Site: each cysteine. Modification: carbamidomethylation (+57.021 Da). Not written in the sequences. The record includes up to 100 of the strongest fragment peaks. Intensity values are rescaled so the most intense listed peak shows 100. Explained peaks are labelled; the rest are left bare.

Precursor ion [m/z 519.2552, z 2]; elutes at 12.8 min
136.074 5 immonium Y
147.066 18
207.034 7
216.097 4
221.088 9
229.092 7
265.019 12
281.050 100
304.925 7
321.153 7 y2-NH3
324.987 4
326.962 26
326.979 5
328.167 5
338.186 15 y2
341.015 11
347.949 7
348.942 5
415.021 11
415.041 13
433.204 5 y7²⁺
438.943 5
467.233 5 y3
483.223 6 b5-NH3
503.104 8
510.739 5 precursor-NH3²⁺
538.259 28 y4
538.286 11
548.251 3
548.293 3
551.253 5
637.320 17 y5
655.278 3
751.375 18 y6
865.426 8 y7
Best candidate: ATNNVAEYR (0.99)
Modified residues: none; Matched intensity: 30%; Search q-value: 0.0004; Observed mass: 1036.496 Da; Residues whose order the peaks leave open: A1-T2, Y8-R9

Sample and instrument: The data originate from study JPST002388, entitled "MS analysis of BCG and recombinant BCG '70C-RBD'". Recorded for this sample: organism: Mycobacterium bovis BCG; medium: Sauton medium; extract: SDS-PAGE gel band, in-gel trypsin digest. Protein cleavage by trypsin. Mass spectrometer: TripleTOF 5600.